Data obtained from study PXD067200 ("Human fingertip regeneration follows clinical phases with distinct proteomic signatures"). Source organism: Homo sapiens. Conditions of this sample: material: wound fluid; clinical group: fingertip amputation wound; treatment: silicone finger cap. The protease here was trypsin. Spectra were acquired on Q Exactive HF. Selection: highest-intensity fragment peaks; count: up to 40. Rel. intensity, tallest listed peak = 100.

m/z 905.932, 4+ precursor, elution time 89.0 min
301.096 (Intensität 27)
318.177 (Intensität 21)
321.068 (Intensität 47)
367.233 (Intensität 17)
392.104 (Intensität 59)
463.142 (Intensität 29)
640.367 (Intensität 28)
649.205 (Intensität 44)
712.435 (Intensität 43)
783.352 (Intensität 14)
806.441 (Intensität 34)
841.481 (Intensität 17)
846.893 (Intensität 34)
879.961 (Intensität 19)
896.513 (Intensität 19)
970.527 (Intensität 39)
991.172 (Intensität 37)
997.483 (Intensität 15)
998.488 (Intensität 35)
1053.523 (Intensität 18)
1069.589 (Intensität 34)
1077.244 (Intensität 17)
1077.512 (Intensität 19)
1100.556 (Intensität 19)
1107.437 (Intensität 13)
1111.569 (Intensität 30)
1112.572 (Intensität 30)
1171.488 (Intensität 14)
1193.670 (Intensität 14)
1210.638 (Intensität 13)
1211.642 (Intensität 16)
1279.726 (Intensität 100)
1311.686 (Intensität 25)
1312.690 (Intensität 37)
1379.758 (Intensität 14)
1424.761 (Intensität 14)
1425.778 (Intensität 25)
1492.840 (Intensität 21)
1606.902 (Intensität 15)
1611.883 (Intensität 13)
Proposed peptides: {"C(cam)C(cam)AAADPHEC(cam)YAK(me3)VFDEFKPLVEEPQNLIK": 0.20, "C(cam)C(cam)AAADPHEC(cam)YAKVFDEFK(me3)PLVEEPQNLIK": 0.15}
These differ only in where the modification sits.
Fragment assignments for the leading candidate: {"321.068": "b2", "392.104": "b3", "463.142": "b4", "640.367": "y11++", "649.205": "b6", "712.435": "y6", "841.481": "y7", "970.527": "y8", "1053.523": "y26+++", "1069.589": "y9", "1279.726": "y11"}